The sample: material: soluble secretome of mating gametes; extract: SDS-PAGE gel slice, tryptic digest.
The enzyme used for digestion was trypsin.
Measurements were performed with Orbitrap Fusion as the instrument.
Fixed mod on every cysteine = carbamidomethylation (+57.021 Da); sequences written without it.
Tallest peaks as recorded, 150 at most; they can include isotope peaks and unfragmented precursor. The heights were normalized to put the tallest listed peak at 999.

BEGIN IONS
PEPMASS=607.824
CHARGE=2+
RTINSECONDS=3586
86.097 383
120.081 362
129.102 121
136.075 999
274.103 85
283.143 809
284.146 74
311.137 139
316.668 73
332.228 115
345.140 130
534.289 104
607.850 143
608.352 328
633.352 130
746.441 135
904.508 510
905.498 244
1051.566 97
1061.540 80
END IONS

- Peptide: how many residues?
  Peptide length = 11 residues.

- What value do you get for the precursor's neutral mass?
  (m/z − 1.00728) × 2 = 1213.633 Da.

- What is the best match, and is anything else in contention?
  1) YFGTLVSDGKK (99%)

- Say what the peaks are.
  86.097 = imm. L/I, 120.081 = imm. F, 129.102 = y_1-18, 136.075 = imm. Y, 283.143 = a_2, 284.146 = a_2 iso1, 311.137 = b_2, 332.228 = y_3, 534.289 = y_5, 633.352 = y_6, 746.441 = y_7, 904.508 = y_9, 1051.566 = y_10